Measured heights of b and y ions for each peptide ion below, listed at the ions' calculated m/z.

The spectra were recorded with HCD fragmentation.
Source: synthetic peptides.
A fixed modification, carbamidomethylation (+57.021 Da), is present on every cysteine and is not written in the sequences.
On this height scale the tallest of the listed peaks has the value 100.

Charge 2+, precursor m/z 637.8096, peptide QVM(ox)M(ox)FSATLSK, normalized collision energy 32
(147.113, 34.9) (y(1)) / (228.134, 20.5) (b(2)) / (234.145, 100.0) (y(2)) / (347.229, 36.1) (y(3)) / (375.170, 8.4) (b(3))
(448.277, 33.7) (y(4)) / (450.728, 2.4) (y(8)^2) / (519.314, 26.5) (y(5)) / (524.246, 28.9) (y(9)^2) / (573.780, 3.6) (y(10)^2)
(606.346, 85.5) (y(6)) / (753.414, 67.5) (y(7)) / (827.343, 1.2) (b(7)) / (900.450, 36.1) (y(8)) / (1047.485, 22.9) (y(9))
(1146.553, 2.4) (y(10))

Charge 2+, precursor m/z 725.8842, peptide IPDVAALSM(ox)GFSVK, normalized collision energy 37
(147.113, 38.0) (y(1)) / (211.144, 27.0) (b(2)) / (246.181, 19.0) (y(2)) / (326.171, 100.0) (b(3)) / (333.213, 52.0) (y(3))
(425.239, 24.0) (b(4)) / (442.731, 2.0) (y(8)^2) / (480.282, 21.0) (y(4)) / (496.277, 10.0) (b(5)) / (537.303, 57.0) (y(5))
(563.302, 1.0) (y(11)^2) / (567.314, 28.0) (b(6)) / (669.342, 6.0) (y(13)^2) / (680.398, 4.0) (b(7)) / (684.339, 21.0) (y(6))
(771.371, 68.0) (y(7)) / (884.455, 48.0) (y(8)) / (914.465, 1.0) (b(9)) / (955.492, 58.0) (y(9)) / (971.487, 2.0) (b(10))
(1026.529, 61.0) (y(10)) / (1125.597, 21.0) (y(11)) / (1240.624, 24.0) (y(12)) / (1337.677, 5.0) (y(13))

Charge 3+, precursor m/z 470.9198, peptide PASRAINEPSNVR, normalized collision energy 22
(169.097, 9.1) (b(2)) / (286.661, 54.5) (y(5)^2) / (298.679, 9.1) (b(6)^2) / (355.701, 18.2) (b(7)^2) / (420.222, 90.9) (b(8)^2)
(475.262, 18.2) (y(4)) / (572.315, 100.0) (y(5)) / (621.831, 63.6) (y(11)^2) / (657.350, 81.8) (y(12)^2) / (839.437, 18.2) (b(8))

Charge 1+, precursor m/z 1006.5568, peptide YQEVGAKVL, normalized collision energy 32
(292.129, 76.0) (b(2)) / (359.265, 33.0) (y(3)) / (421.172, 100.0) (b(3)) / (430.302, 11.0) (y(4)) / (487.324, 24.0) (y(5))
(520.240, 28.0) (b(4)) / (577.262, 12.0) (b(5)) / (586.392, 16.0) (y(6)) / (648.299, 32.0) (b(6)) / (715.435, 11.0) (y(7))
(776.394, 23.0) (b(7)) / (875.462, 91.0) (b(8))

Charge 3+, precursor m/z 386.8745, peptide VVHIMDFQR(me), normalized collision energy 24
(189.135, 31.0) (y(1)) / (199.144, 4.0) (b(2)) / (232.634, 19.0) (y(3)^2) / (290.148, 2.0) (y(4)^2) / (290.667, 2.0) (b(5)^2)
(317.193, 99.0) (y(2)) / (336.203, 98.0) (b(3)) / (348.181, 21.0) (b(6)^2) / (355.668, 1.0) (y(5)^2) / (449.287, 51.0) (b(4))
(464.262, 84.0) (y(3)) / (480.740, 58.0) (y(7)^2) / (530.274, 74.0) (y(8)^2) / (579.289, 100.0) (y(4)) / (695.354, 47.0) (b(6))
(710.329, 45.0) (y(5)) / (823.413, 61.0) (y(6)) / (842.423, 2.0) (b(7))

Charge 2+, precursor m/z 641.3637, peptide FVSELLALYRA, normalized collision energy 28
(246.156, 7.0) (y(2)) / (247.144, 47.0) (b(2)) / (334.176, 9.0) (b(3)) / (409.219, 19.0) (y(3)) / (463.219, 10.0) (b(4))
(522.303, 24.0) (y(4)) / (576.303, 10.0) (b(5)) / (593.341, 56.0) (y(5)) / (596.840, 4.0) (b(10)^2) / (689.387, 4.0) (b(6))
(706.425, 48.0) (y(6)) / (760.424, 4.0) (b(7)) / (819.509, 22.0) (y(7)) / (873.508, 1.0) (b(8)) / (948.551, 11.0) (y(8))
(1035.583, 100.0) (y(9)) / (1036.571, 34.0) (b(9)) / (1134.652, 3.0) (y(10))

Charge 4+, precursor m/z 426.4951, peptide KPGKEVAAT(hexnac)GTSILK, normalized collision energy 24
(147.113, 29.0) (y(1)) / (226.155, 13.0) (b(2)) / (260.197, 16.0) (y(2)) / (283.176, 9.0) (b(3)) / (320.195, 19.0) (b(6)^2)
(355.713, 32.0) (b(7)^2) / (391.232, 40.0) (b(8)^2) / (411.271, 3.0) (b(4)) / (460.313, 8.0) (y(4)) / (561.361, 18.0) (y(5))
(582.330, 14.0) (y(10)^2) / (618.382, 100.0) (y(6)) / (639.382, 20.0) (b(6)) / (710.420, 26.0) (b(7)) / (781.457, 22.0) (b(8))

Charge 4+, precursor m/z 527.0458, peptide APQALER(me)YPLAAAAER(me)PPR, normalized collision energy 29
(169.097, 9.0) (b(2)) / (270.174, 5.0) (y(4)^2) / (297.156, 4.0) (b(3)) / (368.193, 2.0) (b(4)) / (369.224, 2.0) (y(3))
(388.228, 3.0) (y(11)^3) / (390.722, 2.0) (b(7)^2) / (441.251, 3.0) (y(8)^2) / (472.253, 3.0) (b(8)^2) / (476.770, 13.0) (y(9)^2)
(481.277, 4.0) (b(5)) / (499.288, 6.0) (y(13)^3) / (533.312, 5.0) (y(10)^2) / (542.302, 13.0) (y(14)^3) / (577.322, 2.0) (b(10)^2)
(579.997, 26.0) (y(15)^3) / (581.838, 14.0) (y(11)^2) / (603.676, 92.0) (y(16)^3) / (612.840, 2.0) (b(11)^2) / (646.362, 100.0) (y(17)^3)
(663.370, 4.0) (y(12)^2) / (678.713, 20.0) (y(18)^3)

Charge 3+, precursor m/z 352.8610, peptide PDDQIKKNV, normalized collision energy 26
(118.086, 11.0) (y(1)) / (213.087, 19.0) (b(2)) / (328.114, 18.0) (b(3)) / (360.224, 13.0) (y(3)) / (365.235, 4.0) (y(6)^2)
(413.227, 19.0) (b(7)^2) / (422.748, 16.0) (y(7)^2) / (456.173, 30.0) (b(4)) / (470.248, 9.0) (b(8)^2) / (480.261, 100.0) (y(8)^2)
(488.319, 22.0) (y(4)) / (569.257, 12.0) (b(5)) / (601.403, 11.0) (y(5)) / (697.352, 7.0) (b(6)) / (825.446, 8.0) (b(7))

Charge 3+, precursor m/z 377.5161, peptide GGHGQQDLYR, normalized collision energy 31
(175.119, 49.0) (y(1)) / (219.098, 7.0) (b(5)^2) / (252.109, 34.0) (b(3)) / (309.131, 12.0) (b(4)) / (338.182, 100.0) (y(2))
(437.189, 19.0) (b(5)) / (451.266, 49.0) (y(3)) / (565.248, 3.0) (b(6)) / (566.293, 31.0) (y(4)) / (680.275, 6.0) (b(7))

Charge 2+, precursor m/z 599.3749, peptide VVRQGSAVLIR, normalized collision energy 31
(175.119, 100.0) (y(1)) / (199.144, 10.0) (b(2)) / (288.203, 9.0) (y(2)) / (349.701, 8.0) (b(7)^2) / (355.245, 35.0) (b(3))
(399.235, 8.0) (b(8)^2) / (401.287, 6.0) (y(3)) / (455.777, 12.0) (b(9)^2) / (500.307, 13.0) (y(9)^2) / (698.394, 11.0) (b(7))
(715.446, 26.0) (y(7)) / (797.463, 34.0) (b(8)) / (843.505, 46.0) (y(8)) / (910.547, 36.0) (b(9)) / (1023.631, 43.0) (b(10))

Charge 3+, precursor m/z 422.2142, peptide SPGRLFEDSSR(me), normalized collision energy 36
(185.092, 7.0) (b(2)) / (189.135, 29.0) (y(1)) / (276.167, 12.0) (y(2)) / (363.199, 54.0) (y(3)) / (398.215, 6.0) (b(4))
(478.226, 37.0) (y(4)) / (511.299, 1.0) (b(5)) / (512.265, 1.0) (y(8)^2) / (540.775, 100.0) (y(9)^2) / (589.302, 30.0) (y(10)^2)
(607.268, 24.0) (y(5)) / (658.367, 1.0) (b(6)) / (754.337, 15.0) (y(6)) / (867.421, 13.0) (y(7))

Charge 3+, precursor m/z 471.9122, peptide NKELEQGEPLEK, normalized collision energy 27
(147.113, 8.0) (y(1)) / (243.145, 7.0) (b(2)) / (243.650, 23.0) (y(4)^2) / (276.155, 14.0) (y(2)) / (307.661, 9.0) (b(5)^2)
(371.690, 4.0) (b(6)^2) / (372.188, 13.0) (b(3)) / (389.239, 6.0) (y(3)) / (400.201, 2.0) (b(7)^2) / (400.711, 5.0) (y(7)^2)
(485.272, 24.0) (b(4)) / (486.292, 100.0) (y(4)) / (614.314, 24.0) (b(5)) / (615.335, 11.0) (y(5)) / (650.343, 6.0) (y(11)^2)
(672.356, 63.0) (y(6)) / (742.373, 3.0) (b(6)) / (799.394, 6.0) (b(7)) / (800.415, 13.0) (y(7)) / (928.437, 2.0) (b(8))
(929.457, 2.0) (y(8))

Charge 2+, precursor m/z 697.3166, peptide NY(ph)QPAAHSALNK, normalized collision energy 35
(147.113, 10.0) (y(1)) / (261.156, 21.0) (y(2)) / (358.080, 84.0) (b(2)) / (374.240, 6.0) (y(3)) / (445.277, 9.0) (y(4))
(454.751, 11.0) (y(9)^2) / (486.138, 46.0) (b(3)) / (532.309, 22.0) (y(5)) / (669.368, 22.0) (y(6)) / (740.405, 17.0) (y(7))
(811.442, 13.0) (y(8)) / (908.495, 100.0) (y(9))